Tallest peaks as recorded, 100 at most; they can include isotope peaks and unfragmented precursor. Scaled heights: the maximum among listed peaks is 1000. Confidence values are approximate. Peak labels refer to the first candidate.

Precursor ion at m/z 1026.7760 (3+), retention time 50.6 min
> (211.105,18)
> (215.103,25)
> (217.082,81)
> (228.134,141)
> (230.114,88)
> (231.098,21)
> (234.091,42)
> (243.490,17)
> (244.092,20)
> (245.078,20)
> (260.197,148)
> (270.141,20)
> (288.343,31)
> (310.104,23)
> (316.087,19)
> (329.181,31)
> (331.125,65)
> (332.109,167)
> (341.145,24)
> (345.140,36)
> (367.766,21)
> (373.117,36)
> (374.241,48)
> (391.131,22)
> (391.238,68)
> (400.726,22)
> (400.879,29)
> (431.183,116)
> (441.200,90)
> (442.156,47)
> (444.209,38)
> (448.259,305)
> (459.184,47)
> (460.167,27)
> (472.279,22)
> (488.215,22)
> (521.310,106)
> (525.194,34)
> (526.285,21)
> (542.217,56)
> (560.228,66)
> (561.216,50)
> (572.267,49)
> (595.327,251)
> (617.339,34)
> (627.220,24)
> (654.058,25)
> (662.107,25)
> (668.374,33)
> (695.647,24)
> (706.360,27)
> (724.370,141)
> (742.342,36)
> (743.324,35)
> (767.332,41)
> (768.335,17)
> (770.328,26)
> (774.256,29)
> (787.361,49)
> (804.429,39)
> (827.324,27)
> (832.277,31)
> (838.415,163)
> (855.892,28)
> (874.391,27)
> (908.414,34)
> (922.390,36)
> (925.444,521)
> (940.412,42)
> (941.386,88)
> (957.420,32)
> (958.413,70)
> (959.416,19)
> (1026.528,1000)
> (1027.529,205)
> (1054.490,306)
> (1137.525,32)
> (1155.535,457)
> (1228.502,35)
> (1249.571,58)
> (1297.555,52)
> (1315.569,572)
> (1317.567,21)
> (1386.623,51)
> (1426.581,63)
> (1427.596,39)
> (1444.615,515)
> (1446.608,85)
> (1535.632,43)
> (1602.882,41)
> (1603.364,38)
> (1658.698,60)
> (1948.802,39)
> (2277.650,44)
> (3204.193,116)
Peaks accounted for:
| m/z | ion |
|---|---|
| 260.197 | y2 +IK |
| 391.238 | y3 +M |
| 448.259 | y4 +G |
| 595.327 | y5 +F |
| 724.370 | y6 +E |
| 838.415 | y7 +N |
| 925.444 | y8 +S |
| 1054.490 | y9 +E |
| 1155.535 | y10 +T |
| 1315.569 | y11 +C[Carbamidomethyl] |
| 1444.615 | y12 +E |
| 1658.698 | y14 +DV |
| 228.134 | b2 +IN |
| 329.181 | b3 +T |
| 444.209 | b4 +D |
| 572.267 | b5 +Q |
| 787.361 | b7 +TN |
| 874.391 | b8 +S |
| 1535.632 | b14 |
| 706.360 | y6-H2O |
| 908.414 | y8-NH3 |
| 1137.525 | y10-H2O |
| 1297.555 | y11-H2O |
| 211.105 | b2-NH3 |
| 770.328 | b7-NH3 |
| 957.420 | b9-H2O |
| 958.413 | b9-NH3 |
| 215.103 | DV internal |
| 217.082 | TD internal |
| 230.114 | QT internal |
| 231.098 | TE internal |
| 244.092 | DQ internal |
| 245.078 | ED internal |
| 331.125 | NTD internal |
| 332.109 | SED internal |
| 345.140 | TDQ internal |
| 373.117 | EC[Carbamidomethyl]T-H2O internal |
| 391.131 | EC[Carbamidomethyl]T internal |
| 459.184 | NTDQ internal |
| 460.167 | QSED internal |
| 959.416 | b9-NH3 M+1 |
Peptide candidates:
  INTDQTNSTTQSEDVEC[Carbamidomethyl]TESNEFGMIK (confident, 99%)
Mods: carbamidomethylation on C17; Elemental formula: C123H196N34O54S2; Theoretical neutral mass: 3077.3078 Da; Mass error: -0.5 ppm; Matched intensity: 59%; Cleavages seen: 19 of 26; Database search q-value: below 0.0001; Neutral mass: 3077.306 Da; Order not fixed by the main ion series: I1-N2, T6-N7, T9-E13, I26-K27

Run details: The sample was taken from Schistosoma mansoni. Sample conditions: material: esophageal fragment; time: adult, 45 days after mouse infection. Enzymatic digestion was performed using trypsin.